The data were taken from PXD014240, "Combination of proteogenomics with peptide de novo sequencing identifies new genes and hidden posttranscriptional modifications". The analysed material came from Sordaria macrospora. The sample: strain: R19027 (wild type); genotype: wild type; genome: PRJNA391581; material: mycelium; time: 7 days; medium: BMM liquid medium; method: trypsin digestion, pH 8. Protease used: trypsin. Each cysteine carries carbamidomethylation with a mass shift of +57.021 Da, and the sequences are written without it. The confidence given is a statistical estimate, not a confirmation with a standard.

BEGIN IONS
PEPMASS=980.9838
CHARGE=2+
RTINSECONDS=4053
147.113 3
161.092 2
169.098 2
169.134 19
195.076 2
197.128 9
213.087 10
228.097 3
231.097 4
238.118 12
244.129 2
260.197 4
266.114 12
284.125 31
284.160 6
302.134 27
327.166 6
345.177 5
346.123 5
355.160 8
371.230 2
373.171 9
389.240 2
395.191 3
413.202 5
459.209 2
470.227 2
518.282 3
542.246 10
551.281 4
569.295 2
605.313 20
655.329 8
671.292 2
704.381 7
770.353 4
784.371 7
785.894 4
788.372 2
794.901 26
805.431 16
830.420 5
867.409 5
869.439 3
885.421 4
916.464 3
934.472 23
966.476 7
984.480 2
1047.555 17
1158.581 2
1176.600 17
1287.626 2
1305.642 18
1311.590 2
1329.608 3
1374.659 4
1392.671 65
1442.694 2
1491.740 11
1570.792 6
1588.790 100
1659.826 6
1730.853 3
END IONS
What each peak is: 147.113 y1 +K | 260.197 y2 +I | 389.240 y3 +E | 518.282 y4 +E | 605.313 y5 +S | 704.381 y6 +V | 805.431 y7 +T | 934.472 y8 +E | 1047.555 y9 +I | 1176.600 y10 +E | 1305.642 y11 +E | 1392.671 y12 +S | 1491.740 y13 +V | 1588.790 y14 +P | 794.901 y14++ | 1659.826 y15 +A | 830.420 y15++ | 1730.853 y16 +A | 916.464 y17++ +T | 231.097 b2 +ET | 302.134 b3 +A | 373.171 b4 +A | 470.227 b5 +P | 569.295 b6 +V | 371.230 y3-H2O | 1158.581 y10-H2O | 1287.626 y11-H2O | 1374.659 y12-H2O | 1570.792 y14-H2O | 785.894 y14-H2O++ | 213.087 b2-H2O | 284.125 b3-H2O | 355.160 b4-H2O | 551.281 b6-H2O | 345.177 a4 | 169.098 internal AP | 169.134 internal PV-CO | 197.128 internal PV | 244.129 internal TAA | 284.160 internal PVS | 346.123 internal SEE | 413.202 internal PVSE | 459.209 internal SEEI | 542.246 internal PVSEE | 655.329 internal PVSEEI
Proposed sequence: ETAAPVSEEIETVSEEIK (very high, 99%)
Modified residues: none
Bond coverage: 17 of 17
Organism: Sordaria macrospora
Neutral mass: 1959.953 Da
Order not shown by the fragments: none